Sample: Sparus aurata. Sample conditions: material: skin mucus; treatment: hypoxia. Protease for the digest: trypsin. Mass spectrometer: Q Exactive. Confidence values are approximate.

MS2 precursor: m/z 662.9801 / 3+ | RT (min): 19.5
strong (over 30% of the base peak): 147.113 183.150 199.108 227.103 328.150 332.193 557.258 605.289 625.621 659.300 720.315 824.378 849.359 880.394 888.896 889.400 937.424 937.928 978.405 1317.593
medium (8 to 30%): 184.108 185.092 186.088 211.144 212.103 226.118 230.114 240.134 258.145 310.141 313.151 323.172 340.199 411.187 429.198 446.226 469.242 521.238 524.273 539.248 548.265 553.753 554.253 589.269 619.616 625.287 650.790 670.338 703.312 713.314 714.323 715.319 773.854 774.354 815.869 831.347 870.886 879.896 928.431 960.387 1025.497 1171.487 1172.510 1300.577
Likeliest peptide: LPETTQPNKEEN(+0.98)GSEGQK - very high
Molecular formula: C81H131N23O35
Monoisotopic mass: 1985.9178 Da
Error: +0.3 ppm
Explained intensity: 80%
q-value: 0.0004
Protein match: Family with sequence similarity 83 member Hb (fam83hb, A0A671UF93)
Protein positions: 920-937
Protein's organism: Sparus aurata
Observed mass: 1985.918 Da
Stretches of unproven order: T5-Q6, P7-N8, S14-E15, G16-Q17
Fragment assignments: 147.113 [y1]; 183.150 [a2]; 184.108 [PN-CO internal]; 186.088 [GQ internal]; 199.108 [PE-CO internal]; 211.144 [b2]; 212.103 [PN internal]; 226.118 [QP internal]; 227.103 [PE internal]; 230.114 [TQ internal]; 258.145 [y2-NH3]; 310.141 [PET-H2O internal]; 328.150 [PET internal]; 332.193 [y3]; 340.199 [PNK internal]; 429.198 [PETT internal]; 469.242 [PNKE internal]; 524.273 [b5-H2O]; 548.265 [y5]; 553.753 [y10 2+]; 554.253 [y10 2+ iso1]; 557.258 [PETTQ internal]; 605.289 [y6]; 625.287 [y17 3+]; 650.790 [y12-NH3 2+]; 659.300 [y12 2+]; 670.338 [b6]; 713.314 [PNKEEN(+0.98) internal]; 714.323 [y13-H2O 2+]; 720.315 [y7]; 773.854 [y14 2+]; 774.354 [y14 2+ iso1]; 815.869 [y15-NH3 2+]; 824.378 [y15 2+]; 831.347 [y8-H2O]; 849.359 [y8]; 879.896 [y16-H2O 2+]; 888.896 [y16 2+]; 889.400 [y16 2+ iso1]; 937.424 [y17 2+]; 937.928 [y17 2+ iso1]; 960.387 [y9-H2O]; 978.405 [y9]; 1300.577 [y12-NH3]; 1317.593 [y12]